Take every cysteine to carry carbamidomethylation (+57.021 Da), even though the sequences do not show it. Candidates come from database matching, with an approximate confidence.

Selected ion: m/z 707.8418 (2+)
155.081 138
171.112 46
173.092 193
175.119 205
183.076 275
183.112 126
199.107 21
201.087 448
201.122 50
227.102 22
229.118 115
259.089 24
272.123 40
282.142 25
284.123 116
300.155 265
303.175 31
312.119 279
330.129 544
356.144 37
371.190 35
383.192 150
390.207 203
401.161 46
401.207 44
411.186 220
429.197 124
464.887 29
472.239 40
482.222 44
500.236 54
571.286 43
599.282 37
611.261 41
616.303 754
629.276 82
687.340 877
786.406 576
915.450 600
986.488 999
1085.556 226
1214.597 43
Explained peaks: 175.119 is y1 +R; 303.175 is y3 +GA; 390.207 is y4 +S; 616.303 is y6 +PE; 687.340 is y7 +A; 786.406 is y8 +V; 915.450 is y9 +E; 986.488 is y10 +A; 1085.556 is y11 +V; 1214.597 is y12 +E; 201.087 is b2 +EA; 330.129 is b3 +E; 429.197 is b4 +V; 500.236 is b5 +A; 629.276 is b6 +E; 599.282 is y6-NH3; 183.076 is b2-H2O; 312.119 is b3-H2O; 411.186 is b4-H2O; 482.222 is b5-H2O; 611.261 is b6-H2O; 173.092 is a2; 472.239 is a5; 171.112 is int. VA; 199.107 is int. PE-CO; 201.122 is int. EV-CO; 227.102 is int. PE; 229.118 is int. EV; 282.142 is int. AEV-H2O; 300.155 is int. AEV; 371.190 is int. AEVA
Rank 1: EAEVAEVAPESGAR
Estimated confidence: 99%
Other contenders: nothing close
Calculated mass: 1413.6736 Da | Precursor mass error: -3.2 ppm | Explained intensity: 90% | Backbone bonds with an ion: 10 of 13 | Organism: Ruegeria pomeroyi

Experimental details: Species in the dataset: Alteromonas macleodii and Ruegeria pomeroyi DSS-3. Conditions of this sample: strain: DSS-3; material: cells; medium: acetate. Protein cleavage by trypsin. Measured on Orbitrap Fusion.